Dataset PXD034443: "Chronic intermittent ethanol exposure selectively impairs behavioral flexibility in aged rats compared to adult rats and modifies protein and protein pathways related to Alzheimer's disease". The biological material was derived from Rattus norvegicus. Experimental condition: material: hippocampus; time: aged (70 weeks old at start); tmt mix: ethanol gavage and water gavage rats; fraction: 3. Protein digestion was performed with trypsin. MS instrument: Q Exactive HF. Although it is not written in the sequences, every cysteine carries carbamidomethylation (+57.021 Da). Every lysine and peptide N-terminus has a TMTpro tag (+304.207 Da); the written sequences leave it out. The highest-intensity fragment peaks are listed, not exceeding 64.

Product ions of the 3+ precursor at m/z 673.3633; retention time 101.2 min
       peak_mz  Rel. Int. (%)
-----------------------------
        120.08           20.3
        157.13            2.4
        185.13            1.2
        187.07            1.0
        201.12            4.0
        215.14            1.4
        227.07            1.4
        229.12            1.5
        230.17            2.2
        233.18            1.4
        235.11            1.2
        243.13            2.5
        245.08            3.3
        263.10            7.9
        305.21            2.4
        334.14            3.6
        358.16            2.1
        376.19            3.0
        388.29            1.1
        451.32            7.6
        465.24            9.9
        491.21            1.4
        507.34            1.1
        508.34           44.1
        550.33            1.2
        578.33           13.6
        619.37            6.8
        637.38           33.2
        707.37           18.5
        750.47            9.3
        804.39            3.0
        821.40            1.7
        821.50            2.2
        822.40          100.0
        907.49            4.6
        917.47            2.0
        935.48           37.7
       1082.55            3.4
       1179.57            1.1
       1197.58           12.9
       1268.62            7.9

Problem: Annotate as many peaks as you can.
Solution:
y1	451.32
y2	508.34
y3	637.38
y4	750.47
y5	821.50
b1	465.24
b2	578.33
b3	707.37
b4	822.40
b5	935.48
b6	1082.55
b7	1197.58
b8	1268.62
y3-H2O	619.37
b4-H2O	804.39
b5-H2O	917.47
b7-H2O	1179.57
a2	550.33
a5	907.49
int. AL-CO	157.13
int. AL	185.13
int. DA	187.07
int. DI-CO	201.12
int. LE-CO	215.14
int. ED-H2O	227.07
int. DI	229.12
int. FD-CO	235.11
int. LE	243.13
int. ED	245.08
int. FD	263.10
int. FDA	334.14
int. LED	358.16
int. DIF	376.19
int. DIFD	491.21
immonium F	120.08
cleaved tag	305.21

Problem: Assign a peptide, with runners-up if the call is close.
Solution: CLEDIFDALEGK (0.99)

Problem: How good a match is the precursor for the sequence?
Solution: We calculate m/z 673.3635, so the error is -0.3 ppm.